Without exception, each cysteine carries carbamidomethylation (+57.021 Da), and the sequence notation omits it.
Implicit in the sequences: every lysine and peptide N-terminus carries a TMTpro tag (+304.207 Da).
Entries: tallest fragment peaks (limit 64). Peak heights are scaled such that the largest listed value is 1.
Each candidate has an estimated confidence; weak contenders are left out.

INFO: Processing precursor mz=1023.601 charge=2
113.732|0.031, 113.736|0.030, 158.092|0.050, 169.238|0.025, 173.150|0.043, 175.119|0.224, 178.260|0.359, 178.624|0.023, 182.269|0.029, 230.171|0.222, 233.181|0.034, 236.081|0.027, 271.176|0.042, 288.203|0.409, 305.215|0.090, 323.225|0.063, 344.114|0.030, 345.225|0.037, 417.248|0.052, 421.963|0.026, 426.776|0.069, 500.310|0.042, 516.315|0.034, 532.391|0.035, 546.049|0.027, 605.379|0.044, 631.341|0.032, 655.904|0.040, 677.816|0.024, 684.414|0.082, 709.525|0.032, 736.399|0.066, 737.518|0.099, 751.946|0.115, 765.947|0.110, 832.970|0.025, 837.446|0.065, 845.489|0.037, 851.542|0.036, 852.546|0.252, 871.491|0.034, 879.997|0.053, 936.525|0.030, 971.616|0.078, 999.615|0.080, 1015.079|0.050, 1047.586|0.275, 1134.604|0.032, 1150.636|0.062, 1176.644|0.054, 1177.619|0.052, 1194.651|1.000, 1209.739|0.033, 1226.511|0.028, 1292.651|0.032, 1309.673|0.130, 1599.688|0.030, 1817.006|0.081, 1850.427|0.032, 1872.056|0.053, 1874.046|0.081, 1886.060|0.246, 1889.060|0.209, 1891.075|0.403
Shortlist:
1. KDFPLTGYVELR (99%)
PTMs: only the fixed ones
Formula: C83[13C]14H154N18[15N]4O25
Intensity explained: 57%
From protein: NADH dehydrogenase [ubiquinone] iron-sulfur protein 3, mitochondrial (Ndufs3, Q9DCT2)
Protein positions: 199-210
Stretches of unproven order: P4-L5
What each peak is: 175.119 is y1 | 288.203 is y2 | 417.248 is y3 | 516.315 is y4 | 736.399 is y6 | 837.446 is y7 | 1047.586 is y9 | 1194.651 is y10 | 1309.673 is y11 | 737.518 is b1 | 852.546 is b2 | 999.615 is b3 | 1209.739 is b5 | 655.904 is b6++ | 684.414 is b7++ | 765.947 is b8++ | 879.997 is b10++ | 1872.056 is b11 | 158.092 is y1-NH3 | 271.176 is y2-NH3 | 1176.644 is y10-H2O | 1177.619 is y10-NH3 | 1292.651 is y11-NH3 | 871.491 is b10-NH3++ | 709.525 is a1 | 971.616 is a3 | 1015.079 is parent-NH3++ | 305.215 is whole tag

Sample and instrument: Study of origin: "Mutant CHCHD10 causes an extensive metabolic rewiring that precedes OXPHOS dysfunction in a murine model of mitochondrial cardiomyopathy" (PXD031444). Species of origin: Mus musculus. The sample: material: heart. The proteins had been digested by trypsin. Instrument: Orbitrap Fusion Lumos (fragmentation by HCD).